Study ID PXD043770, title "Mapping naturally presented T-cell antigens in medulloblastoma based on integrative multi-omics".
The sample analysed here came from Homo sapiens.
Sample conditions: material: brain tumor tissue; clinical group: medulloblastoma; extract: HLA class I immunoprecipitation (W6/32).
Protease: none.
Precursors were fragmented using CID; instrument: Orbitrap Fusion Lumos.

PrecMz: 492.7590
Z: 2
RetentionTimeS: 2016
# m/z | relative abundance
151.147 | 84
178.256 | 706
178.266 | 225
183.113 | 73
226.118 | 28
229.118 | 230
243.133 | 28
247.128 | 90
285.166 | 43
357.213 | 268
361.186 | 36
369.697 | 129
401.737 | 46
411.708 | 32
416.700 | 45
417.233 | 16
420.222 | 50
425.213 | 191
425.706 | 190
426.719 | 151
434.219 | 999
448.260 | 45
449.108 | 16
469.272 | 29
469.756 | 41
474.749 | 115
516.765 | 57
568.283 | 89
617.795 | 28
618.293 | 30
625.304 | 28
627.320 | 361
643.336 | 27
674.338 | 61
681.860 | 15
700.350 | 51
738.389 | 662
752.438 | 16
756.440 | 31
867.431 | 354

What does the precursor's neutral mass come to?
983.503 Da, i.e. (m/z − 1.00728) × 2.

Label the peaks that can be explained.
y(2)-H2O (229.118); int. LE (243.133); y(2) (247.128); b(2) (285.166); b(7)-NH3 2+ (361.186); b(7) 2+ (369.697); y(4) (417.233); b(8)-H2O 2+ (425.213); b(8)-NH3 2+ (425.706); b(8) 2+ (434.219); b(5) (568.283); b(6) (625.304); y(7) (700.350); b(7) (738.389); b(8) (867.431)

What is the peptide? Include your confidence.
RQGPEGLEV (confidence 0.99)